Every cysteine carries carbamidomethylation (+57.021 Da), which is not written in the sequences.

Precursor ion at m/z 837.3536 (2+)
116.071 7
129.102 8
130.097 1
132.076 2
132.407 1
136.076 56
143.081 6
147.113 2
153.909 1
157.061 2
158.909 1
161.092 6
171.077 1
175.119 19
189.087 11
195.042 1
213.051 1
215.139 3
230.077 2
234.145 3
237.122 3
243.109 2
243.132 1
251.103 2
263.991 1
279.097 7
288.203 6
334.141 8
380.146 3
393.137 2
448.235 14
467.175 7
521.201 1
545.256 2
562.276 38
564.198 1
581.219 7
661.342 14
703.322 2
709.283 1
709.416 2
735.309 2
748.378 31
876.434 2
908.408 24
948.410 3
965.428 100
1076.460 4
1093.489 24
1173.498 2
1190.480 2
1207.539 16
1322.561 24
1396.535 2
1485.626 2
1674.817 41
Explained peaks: 175.119 -> y(1) +R | 288.203 -> y(2) +I | 448.235 -> y(3) +C | 562.276 -> y(4) +N | 661.342 -> y(5) +V | 748.378 -> y(6) +S | 908.408 -> y(7) +C | 965.428 -> y(8) +G | 1093.489 -> y(9) +Q | 1207.539 -> y(10) +N | 1322.561 -> y(11) +D | 1485.626 -> y(12) +Y | 189.087 -> b(2) +ST | 467.175 -> b(4) +YD | 581.219 -> b(5) +N | 709.283 -> b(6) +Q | 545.256 -> y(4)-NH3 | 948.410 -> y(8)-NH3 | 1076.460 -> y(9)-NH3 | 171.077 -> b(2)-H2O | 334.141 -> b(3)-H2O | 564.198 -> b(5)-NH3 | 161.092 -> a(2) | 230.077 -> int. DN | 243.109 -> int. NQ | 251.103 -> int. YD-CO | 279.097 -> int. YD | 380.146 -> int. TYD | 521.201 -> int. YDNQ | 136.076 -> imm(Y)
Proposed sequence: STYDNQGCSVNCIR, high, 99%
Modified residues: only the fixed ones; Molecular formula: C65H104N22O26S2; Monoisotopic mass: 1672.6934 Da; Precursor mass error: -0.4 ppm; Protein match: Hemicentin-1-like von Willebrand factor A domain-containing protein (NEMVEDRAFT_v1g207416, A7S664); Position in protein: 84-97; Precursor neutral mass: 1672.693 Da

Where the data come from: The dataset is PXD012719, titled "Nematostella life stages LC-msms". The sample was taken from Nematostella vectensis. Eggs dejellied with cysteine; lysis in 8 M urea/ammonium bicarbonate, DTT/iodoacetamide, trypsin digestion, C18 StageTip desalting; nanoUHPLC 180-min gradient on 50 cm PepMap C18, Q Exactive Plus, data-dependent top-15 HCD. Proteins were cut into peptides with trypsin. Processing: isotope clusters collapsed and converted to charge 1; other peaks left as measured.